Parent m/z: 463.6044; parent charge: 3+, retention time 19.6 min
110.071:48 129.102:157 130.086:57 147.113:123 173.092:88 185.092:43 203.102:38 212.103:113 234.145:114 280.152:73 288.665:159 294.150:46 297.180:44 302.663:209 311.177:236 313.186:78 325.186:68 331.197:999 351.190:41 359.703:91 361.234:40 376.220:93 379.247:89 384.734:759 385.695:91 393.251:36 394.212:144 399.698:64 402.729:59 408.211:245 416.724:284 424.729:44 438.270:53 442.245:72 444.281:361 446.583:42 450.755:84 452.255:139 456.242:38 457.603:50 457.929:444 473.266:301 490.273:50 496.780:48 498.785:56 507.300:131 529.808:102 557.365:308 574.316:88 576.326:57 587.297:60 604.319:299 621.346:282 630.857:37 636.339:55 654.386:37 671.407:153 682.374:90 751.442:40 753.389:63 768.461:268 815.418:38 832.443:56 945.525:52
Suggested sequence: KLHQNPNLLPSK
Chance of being right: 0.99
Close rivals: nothing close
Error: -1.6 ppm | Residues whose order the peaks leave open: none
Marked peaks: 110.071 -> H immonium, 129.102 -> y(1)-H2O, 130.086 -> y(1)-NH3, 147.113 -> y(1), 185.092 -> internal PS, 212.103 -> internal NP, 234.145 -> y(2), 302.663 -> b(5)-NH3^2+, 311.177 -> b(5)^2+, 313.186 -> y(3)-H2O, 325.186 -> internal PNL, 331.197 -> y(3), 351.190 -> b(6)-NH3^2+, 359.703 -> b(6)^2+, 361.234 -> b(3)-H2O, 376.220 -> y(7)-NH3^2+, 379.247 -> b(3), 384.734 -> y(7)^2+, 408.211 -> b(7)-NH3^2+, 416.724 -> b(7)^2+, 438.270 -> internal PNLL, 444.281 -> y(4), 457.603 -> p-H2O^3+, 457.929 -> p-NH3^3+, 473.266 -> b(8)^2+, 490.273 -> b(4)-NH3, 496.780 -> y(9)-H2O^2+, 507.300 -> b(4), 529.808 -> b(9)^2+, 557.365 -> y(5), 574.316 -> y(10)^2+, 604.319 -> b(5)-NH3, 621.346 -> b(5), 630.857 -> y(11)^2+, 654.386 -> y(6)-NH3, 671.407 -> y(6), 768.461 -> y(7), 815.418 -> b(7)-NH3, 832.443 -> b(7), 945.525 -> b(8)

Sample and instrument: Experimental condition: run type: standard. Frag. method: HCD. Origin: chemical peptide synthesis.